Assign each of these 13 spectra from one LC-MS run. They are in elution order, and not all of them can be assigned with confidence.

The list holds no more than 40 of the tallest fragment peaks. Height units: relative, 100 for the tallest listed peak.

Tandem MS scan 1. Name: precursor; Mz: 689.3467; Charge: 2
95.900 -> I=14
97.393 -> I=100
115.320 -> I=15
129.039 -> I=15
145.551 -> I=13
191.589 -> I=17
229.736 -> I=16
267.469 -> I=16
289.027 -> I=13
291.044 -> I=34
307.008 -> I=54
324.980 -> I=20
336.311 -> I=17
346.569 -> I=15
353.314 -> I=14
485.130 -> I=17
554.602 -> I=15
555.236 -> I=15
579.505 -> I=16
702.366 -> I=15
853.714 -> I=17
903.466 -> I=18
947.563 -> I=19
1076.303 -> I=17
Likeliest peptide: none found

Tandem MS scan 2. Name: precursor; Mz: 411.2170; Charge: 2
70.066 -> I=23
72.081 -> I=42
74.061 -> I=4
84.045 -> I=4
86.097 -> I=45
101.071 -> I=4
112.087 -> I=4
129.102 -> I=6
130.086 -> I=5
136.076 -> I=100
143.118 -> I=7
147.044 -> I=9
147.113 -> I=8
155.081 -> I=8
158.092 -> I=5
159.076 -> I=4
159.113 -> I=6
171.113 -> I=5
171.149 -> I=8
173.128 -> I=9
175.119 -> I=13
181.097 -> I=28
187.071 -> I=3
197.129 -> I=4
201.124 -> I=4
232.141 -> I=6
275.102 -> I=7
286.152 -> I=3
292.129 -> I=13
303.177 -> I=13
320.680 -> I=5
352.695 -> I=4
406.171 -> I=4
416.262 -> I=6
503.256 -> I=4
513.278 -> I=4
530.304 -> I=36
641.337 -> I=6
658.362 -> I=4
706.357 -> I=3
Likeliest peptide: YQNIGAR
Confidence: 90%
Peak annotations: 175.119 = y1 +R, 303.177 = y3 +GA, 416.262 = y4 +I, 530.304 = y5 +N, 658.362 = y6 +Q, 292.129 = b2 +YQ, 406.171 = b3 +N, 158.092 = y1-NH3, 286.152 = y3-NH3, 513.278 = y5-NH3, 641.337 = y6-NH3, 275.102 = b2-NH3, 143.118 = int(IG-CO), 171.113 = int(IG), 84.045 = imm(Q-NH3), 86.097 = imm(L/I), 101.071 = imm(Q), 112.087 = imm(R-NH3), 136.076 = imm(Y)

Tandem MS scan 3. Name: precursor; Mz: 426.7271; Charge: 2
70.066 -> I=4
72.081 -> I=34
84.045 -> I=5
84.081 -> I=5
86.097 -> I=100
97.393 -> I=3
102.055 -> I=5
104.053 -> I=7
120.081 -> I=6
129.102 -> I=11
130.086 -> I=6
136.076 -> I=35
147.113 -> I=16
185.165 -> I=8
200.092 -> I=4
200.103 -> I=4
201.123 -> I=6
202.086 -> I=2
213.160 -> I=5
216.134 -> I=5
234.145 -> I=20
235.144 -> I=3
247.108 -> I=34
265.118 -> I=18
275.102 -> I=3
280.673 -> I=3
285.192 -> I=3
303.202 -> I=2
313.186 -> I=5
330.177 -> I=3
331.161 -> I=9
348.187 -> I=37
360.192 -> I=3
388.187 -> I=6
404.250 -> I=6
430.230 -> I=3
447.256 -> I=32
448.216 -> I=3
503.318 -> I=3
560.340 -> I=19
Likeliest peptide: EYLVNSK
Confidence: 90%
Peak annotations: 147.113 = y1 +K, 234.145 = y2 +S, 348.187 = y3 +N, 447.256 = y4 +V, 560.340 = y5 +L, 280.673 = y5^2, 129.102 = y1-H2O, 130.086 = y1-NH3, 216.134 = y2-H2O, 330.177 = y3-H2O, 331.161 = y3-NH3, 430.230 = y4-NH3, 275.102 = b2-H2O, 388.187 = b3-H2O, 102.055 = a1, 265.118 = a2, 185.165 = int(LV-CO), 213.160 = int(LV), 72.081 = imm(V), 84.045 = imm(E-H2O), 84.081 = imm(K-NH3), 86.097 = imm(L/I), 136.076 = imm(Y)

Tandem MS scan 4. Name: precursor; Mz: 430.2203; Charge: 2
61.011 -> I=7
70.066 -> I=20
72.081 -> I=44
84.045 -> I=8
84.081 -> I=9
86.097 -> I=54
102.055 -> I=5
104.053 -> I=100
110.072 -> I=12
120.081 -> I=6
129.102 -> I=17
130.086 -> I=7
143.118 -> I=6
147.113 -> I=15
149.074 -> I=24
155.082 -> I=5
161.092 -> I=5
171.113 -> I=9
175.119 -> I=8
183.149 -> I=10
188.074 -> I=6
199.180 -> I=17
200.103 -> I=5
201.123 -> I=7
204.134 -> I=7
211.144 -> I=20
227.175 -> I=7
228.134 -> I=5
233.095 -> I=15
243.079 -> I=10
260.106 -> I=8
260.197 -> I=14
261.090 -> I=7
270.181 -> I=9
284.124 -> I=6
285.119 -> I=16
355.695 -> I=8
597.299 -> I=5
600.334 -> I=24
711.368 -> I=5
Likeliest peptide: MQGPGELK
Confidence: 60%
Peak annotations: 147.113 = y1 +K, 260.197 = y2 +L, 600.334 = y6, 260.106 = b2 +MQ, 129.102 = y1-H2O, 130.086 = y1-NH3, 711.368 = y7-NH3, 355.695 = y7-H2O^2, 243.079 = b2-NH3, 155.082 = int(GP), 284.124 = int(PGE), 70.066 = imm(P), 84.045 = imm(E-H2O), 84.081 = imm(K-NH3), 86.097 = imm(L/I), 102.055 = imm(E), 104.053 = imm(M)

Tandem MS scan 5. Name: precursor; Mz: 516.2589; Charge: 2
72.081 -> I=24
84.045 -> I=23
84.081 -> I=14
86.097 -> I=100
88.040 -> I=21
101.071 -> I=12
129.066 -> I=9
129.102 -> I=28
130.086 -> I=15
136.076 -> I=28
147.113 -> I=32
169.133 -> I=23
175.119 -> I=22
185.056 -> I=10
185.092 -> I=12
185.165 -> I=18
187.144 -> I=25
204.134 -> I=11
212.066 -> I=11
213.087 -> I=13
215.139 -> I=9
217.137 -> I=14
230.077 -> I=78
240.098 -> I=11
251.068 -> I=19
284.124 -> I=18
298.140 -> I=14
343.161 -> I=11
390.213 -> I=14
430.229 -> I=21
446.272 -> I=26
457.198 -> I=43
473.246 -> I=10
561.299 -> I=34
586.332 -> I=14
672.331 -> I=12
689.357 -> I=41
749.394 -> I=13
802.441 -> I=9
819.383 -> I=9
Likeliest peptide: DNIQDGLTR
Confidence: 90%
Peak annotations: 175.119 = y1 +R, 446.272 = y4 +GLT, 561.299 = y5 +D, 689.357 = y6 +Q, 802.441 = y7 +I, 230.077 = b2 +DN, 343.161 = b3 +I, 672.331 = y6-NH3, 212.066 = b2-H2O, 88.040 = a1, 187.144 = int(LT-CO), 215.139 = int(LT), 84.045 = imm(Q-NH3), 86.097 = imm(L/I), 101.071 = imm(Q)

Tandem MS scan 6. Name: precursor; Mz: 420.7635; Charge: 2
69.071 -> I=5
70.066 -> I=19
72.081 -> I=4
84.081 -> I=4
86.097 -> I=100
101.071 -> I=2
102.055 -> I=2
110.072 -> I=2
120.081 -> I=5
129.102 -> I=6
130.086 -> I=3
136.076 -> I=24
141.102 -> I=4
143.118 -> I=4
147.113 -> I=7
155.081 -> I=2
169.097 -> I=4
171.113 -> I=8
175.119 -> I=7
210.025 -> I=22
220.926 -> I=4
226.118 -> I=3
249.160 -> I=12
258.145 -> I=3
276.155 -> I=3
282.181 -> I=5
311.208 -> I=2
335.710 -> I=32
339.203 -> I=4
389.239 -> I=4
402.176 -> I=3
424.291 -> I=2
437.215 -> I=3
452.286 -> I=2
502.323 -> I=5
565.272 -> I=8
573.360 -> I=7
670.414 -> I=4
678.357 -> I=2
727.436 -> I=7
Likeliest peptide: IQPLLEK
Confidence: 40%
Alternatives: LQPLLEK (40%)
Leucine and isoleucine cannot be told apart here.
Peak annotations (best match): 147.113 = y1 +K, 276.155 = y2 +E, 389.239 = y3 +L, 502.323 = y4 +L, 727.436 = y6 +QP, 339.203 = b3 +IQP, 452.286 = b4 +L, 129.102 = y1-H2O, 130.086 = y1-NH3, 258.145 = y2-H2O, 311.208 = a3, 424.291 = a4, 226.118 = int(QP), 70.066 = imm(P), 84.081 = imm(K-NH3), 86.097 = imm(L/I), 101.071 = imm(Q), 102.055 = imm(E)

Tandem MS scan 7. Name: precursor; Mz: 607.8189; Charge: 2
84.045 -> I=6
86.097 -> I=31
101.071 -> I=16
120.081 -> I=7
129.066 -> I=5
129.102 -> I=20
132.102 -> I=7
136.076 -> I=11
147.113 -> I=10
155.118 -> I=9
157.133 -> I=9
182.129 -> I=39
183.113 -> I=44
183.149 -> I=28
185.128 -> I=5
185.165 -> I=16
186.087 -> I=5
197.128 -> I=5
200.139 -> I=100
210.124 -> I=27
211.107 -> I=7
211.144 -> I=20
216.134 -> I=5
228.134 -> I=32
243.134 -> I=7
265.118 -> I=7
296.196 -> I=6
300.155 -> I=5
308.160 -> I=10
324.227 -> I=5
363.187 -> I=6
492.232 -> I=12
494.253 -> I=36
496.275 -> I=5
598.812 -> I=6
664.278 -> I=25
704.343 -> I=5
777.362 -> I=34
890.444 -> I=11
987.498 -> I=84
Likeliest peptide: QVPLLGDESEK
Confidence: 98%
Peak annotations: 147.113 = y1 +K, 363.187 = y3 +SE, 492.232 = y4 +E, 664.278 = y6 +GD, 777.362 = y7 +L, 890.444 = y8 +L, 987.498 = y9 +P, 494.253 = y9^2, 228.134 = b2 +QV, 129.102 = y1-H2O, 210.124 = b2-H2O, 211.107 = b2-NH3, 308.160 = b3-NH3, 101.071 = a1, 200.139 = a2, 598.812 = prec-H2O^2, 183.149 = int(PL-CO), 197.128 = int(VP), 211.144 = int(PL), 324.227 = int(PLL), 496.275 = int(PLLGD), 84.045 = imm(E-H2O), 86.097 = imm(L/I)

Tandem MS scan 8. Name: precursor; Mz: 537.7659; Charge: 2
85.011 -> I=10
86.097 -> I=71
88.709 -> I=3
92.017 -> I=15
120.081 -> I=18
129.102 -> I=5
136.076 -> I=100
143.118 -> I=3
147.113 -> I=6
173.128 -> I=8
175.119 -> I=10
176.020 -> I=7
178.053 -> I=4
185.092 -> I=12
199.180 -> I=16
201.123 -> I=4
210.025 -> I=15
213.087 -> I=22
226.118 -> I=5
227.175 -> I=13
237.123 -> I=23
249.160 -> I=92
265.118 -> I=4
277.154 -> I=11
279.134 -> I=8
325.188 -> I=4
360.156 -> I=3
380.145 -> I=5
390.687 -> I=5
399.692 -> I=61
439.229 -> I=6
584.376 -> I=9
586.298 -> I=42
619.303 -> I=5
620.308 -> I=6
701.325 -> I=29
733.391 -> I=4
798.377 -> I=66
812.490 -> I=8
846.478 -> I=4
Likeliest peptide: YLPDFTYR
Confidence: 85%
Peak annotations: 175.119 = y1 +R, 439.229 = y3 +TY, 586.298 = y4 +F, 701.325 = y5 +D, 798.377 = y6 +P, 399.692 = y6^2, 277.154 = b2 +YL, 390.687 = y6-H2O^2, 249.160 = a2, 185.092 = int(PD-CO), 213.087 = int(PD), 237.123 = int(TY-CO), 265.118 = int(TY), 360.156 = int(PDF), 86.097 = imm(L/I), 120.081 = imm(F), 136.076 = imm(Y)

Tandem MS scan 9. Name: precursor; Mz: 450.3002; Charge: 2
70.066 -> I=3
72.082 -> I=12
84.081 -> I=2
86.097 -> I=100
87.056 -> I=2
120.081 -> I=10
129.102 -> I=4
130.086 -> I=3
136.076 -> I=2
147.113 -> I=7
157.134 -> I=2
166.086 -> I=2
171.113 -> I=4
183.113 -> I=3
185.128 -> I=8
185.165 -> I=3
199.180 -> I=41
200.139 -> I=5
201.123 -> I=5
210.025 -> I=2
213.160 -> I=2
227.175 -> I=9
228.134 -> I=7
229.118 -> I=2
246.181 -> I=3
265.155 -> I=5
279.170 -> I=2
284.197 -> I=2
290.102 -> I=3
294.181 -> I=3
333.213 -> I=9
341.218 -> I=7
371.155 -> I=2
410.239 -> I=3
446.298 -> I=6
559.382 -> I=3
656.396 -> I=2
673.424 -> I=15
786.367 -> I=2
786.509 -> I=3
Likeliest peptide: LLNIISVK
Confidence: 98%
Peak annotations: 147.113 = y1 +K, 246.181 = y2 +V, 333.213 = y3 +S, 446.298 = y4 +I, 559.382 = y5 +I, 673.424 = y6 +N, 786.509 = y7 +L, 227.175 = b2 +LL, 341.218 = b3 +N, 129.102 = y1-H2O, 130.086 = y1-NH3, 656.396 = y6-NH3, 199.180 = a2, 183.113 = int(IS-H2O), 200.139 = int(LN-CO), 201.123 = int(IS), 228.134 = int(LN), 72.082 = imm(V), 84.081 = imm(K-NH3), 86.097 = imm(L/I), 87.056 = imm(N)

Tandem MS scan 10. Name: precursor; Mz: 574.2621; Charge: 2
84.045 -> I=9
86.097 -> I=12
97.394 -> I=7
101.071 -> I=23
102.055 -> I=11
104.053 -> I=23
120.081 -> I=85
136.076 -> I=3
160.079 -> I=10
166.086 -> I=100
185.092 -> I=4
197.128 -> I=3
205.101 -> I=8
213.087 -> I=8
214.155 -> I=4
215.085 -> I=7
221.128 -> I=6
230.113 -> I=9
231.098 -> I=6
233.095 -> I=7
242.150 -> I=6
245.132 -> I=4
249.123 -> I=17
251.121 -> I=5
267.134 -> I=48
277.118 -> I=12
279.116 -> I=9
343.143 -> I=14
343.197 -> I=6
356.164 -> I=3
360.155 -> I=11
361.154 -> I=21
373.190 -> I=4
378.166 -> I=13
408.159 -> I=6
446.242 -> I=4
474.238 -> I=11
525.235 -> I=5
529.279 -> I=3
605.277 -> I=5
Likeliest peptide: unknown

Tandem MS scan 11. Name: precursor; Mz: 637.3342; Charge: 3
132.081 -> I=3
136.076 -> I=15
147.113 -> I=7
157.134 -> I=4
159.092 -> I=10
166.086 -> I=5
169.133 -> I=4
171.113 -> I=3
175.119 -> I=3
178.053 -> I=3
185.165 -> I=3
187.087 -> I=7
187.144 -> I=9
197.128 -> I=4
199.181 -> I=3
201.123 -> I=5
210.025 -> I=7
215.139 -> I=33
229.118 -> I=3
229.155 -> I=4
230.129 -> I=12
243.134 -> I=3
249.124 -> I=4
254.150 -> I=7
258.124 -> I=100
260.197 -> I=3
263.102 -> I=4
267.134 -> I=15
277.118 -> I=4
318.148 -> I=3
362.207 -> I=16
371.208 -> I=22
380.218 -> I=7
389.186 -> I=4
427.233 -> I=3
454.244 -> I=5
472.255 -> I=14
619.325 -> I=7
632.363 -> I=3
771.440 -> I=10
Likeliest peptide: no reliable match

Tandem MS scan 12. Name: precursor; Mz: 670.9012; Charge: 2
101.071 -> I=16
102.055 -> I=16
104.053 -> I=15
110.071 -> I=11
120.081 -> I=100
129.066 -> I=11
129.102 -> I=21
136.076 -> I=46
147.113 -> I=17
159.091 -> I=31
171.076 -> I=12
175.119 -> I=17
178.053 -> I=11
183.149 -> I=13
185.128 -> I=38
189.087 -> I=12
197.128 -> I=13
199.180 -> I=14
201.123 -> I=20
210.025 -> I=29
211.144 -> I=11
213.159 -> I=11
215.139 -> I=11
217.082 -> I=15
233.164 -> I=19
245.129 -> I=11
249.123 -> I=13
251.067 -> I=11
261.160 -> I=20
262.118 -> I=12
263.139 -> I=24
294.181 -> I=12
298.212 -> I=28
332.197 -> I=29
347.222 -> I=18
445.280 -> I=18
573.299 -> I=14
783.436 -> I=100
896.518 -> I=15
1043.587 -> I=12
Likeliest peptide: IALFLPLPDVSR
Confidence: 95%
Peak annotations: 175.119 = y1 +R, 573.299 = y5, 783.436 = y7 +PL, 896.518 = y8 +L, 1043.587 = y9 +F, 185.128 = b2 +IA, 298.212 = b3 +L, 445.280 = b4 +F, 183.149 = int(LP-CO), 211.144 = int(LP), 233.164 = int(LF-CO), 261.160 = int(LF), 332.197 = int(ALF), 120.081 = imm(F)

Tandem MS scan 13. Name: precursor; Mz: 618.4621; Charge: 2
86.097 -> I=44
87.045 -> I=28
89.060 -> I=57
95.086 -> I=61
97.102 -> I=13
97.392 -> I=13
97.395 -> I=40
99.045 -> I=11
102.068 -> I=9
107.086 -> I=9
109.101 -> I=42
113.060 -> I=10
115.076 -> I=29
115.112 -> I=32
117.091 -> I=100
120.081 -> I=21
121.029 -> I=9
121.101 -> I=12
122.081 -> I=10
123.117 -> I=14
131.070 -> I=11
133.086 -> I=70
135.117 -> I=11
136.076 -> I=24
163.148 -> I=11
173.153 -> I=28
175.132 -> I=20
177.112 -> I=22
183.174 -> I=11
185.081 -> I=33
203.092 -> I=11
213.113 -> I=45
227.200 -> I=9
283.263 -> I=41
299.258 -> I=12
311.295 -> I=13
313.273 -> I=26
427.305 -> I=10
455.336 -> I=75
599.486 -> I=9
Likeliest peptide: unidentified

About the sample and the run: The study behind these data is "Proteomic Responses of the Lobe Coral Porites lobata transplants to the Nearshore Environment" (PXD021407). This one is from Porites lobata. Experimental condition: material: coral fragment; extract: host S9 post-mitochondrial protein fraction, tryptic digest. Protease for the digest: trypsin. Precursors were fragmented using HCD; instrument: Q Exactive.